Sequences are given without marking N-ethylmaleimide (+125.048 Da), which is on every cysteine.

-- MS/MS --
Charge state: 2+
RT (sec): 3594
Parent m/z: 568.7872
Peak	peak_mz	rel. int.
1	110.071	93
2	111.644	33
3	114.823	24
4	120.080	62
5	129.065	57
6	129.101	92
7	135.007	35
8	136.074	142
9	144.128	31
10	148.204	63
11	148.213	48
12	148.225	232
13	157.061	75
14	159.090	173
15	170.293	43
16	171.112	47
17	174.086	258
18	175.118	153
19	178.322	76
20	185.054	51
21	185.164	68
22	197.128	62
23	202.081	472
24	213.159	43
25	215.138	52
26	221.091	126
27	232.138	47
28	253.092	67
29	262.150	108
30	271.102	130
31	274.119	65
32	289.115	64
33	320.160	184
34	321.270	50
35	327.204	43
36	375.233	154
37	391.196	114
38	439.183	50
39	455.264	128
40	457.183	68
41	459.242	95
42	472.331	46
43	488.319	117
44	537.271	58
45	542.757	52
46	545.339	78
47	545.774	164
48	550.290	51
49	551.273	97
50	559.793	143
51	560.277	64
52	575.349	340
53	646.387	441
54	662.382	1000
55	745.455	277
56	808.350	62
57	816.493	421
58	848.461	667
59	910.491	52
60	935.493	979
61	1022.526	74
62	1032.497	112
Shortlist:
1) NSSWSSLLSR: 99%
Mods: none
Formula: C48H77N15O17
Mass error: -2.1 ppm
Intensity explained: 54%
Backbone bonds with an ion: 9 of 9
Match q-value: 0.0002
Precursor neutral mass: 1135.560 Da
Order taken from the database: none
Peaks accounted for: imm(W) (159.090), a2 (174.086), y1 (175.118), b2-NH3 (185.054), b2 (202.081), y2 (262.150), b3-H2O (271.102), int(SW) (274.119), b3 (289.115), y3 (375.233), b4-H2O (457.183), y8-H2O++ (459.242), y4 (488.319), precursor-NH3++ (560.277), y5 (575.349), y6 (662.382), y7 (848.461), y8 (935.493), y9 (1022.526)

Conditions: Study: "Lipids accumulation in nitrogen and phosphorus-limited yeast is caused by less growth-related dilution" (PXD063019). The study's record names Yarrowia lipolytica and Rhodotorula toruloides. Experimental condition: strain: IFO0880; material: cells; method: label-free data-dependent acquisition, Orbitrap Fusion Lumos. Peptides were generated by digestion with trypsin. The data were collected using HCD fragmentation.